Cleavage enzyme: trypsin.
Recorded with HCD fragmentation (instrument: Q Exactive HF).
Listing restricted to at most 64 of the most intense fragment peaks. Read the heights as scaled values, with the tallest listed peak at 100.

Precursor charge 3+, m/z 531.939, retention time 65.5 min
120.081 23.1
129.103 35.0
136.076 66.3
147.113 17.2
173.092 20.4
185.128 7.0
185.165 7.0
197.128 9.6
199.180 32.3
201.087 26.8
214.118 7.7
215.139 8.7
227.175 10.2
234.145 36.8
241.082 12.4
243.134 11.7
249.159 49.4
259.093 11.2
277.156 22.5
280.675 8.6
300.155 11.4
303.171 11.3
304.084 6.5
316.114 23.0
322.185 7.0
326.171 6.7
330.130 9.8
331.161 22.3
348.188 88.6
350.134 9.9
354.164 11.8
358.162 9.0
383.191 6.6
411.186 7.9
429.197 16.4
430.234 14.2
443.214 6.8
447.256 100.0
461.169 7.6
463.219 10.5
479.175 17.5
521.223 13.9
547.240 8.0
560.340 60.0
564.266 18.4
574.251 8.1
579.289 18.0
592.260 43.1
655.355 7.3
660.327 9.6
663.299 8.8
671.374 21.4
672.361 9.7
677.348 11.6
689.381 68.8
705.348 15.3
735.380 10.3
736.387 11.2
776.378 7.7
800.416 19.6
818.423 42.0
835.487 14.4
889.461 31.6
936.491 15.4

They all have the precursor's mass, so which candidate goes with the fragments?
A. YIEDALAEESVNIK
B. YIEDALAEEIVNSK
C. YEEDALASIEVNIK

Choice B, YIEDALAEEIVNSK. Matched b and y ion counts: 11 for A, 14 for B and 1 for C.

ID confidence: 0.99
Peak identities:
y1 147.113
y2 234.145
y3 348.188
y4 447.256
y5 560.340
y5²⁺ 280.675
y6 689.381
y7 818.423
y8 889.461
b2 277.156
b4 521.223
b5 592.260
b6 705.348
b7 776.378
y1-H2O 129.103
y3-NH3 331.161
y4-NH3 430.234
y6-H2O 671.374
y6-NH3 672.361
y7-H2O 800.416
b5-H2O 574.251
a2 249.159
a5 564.266
a6 677.348
int AE-CO 173.092
int AL 185.128
int AE 201.087
int VN 214.118
int IE-CO 215.139
int EE-H2O 241.082
int IE 243.134
int EE 259.093
int DAL 300.155
int EDA 316.114
int AEE 330.130
int IED 358.162
int IEDA 429.197
int LAEE 443.214
imm Y 136.076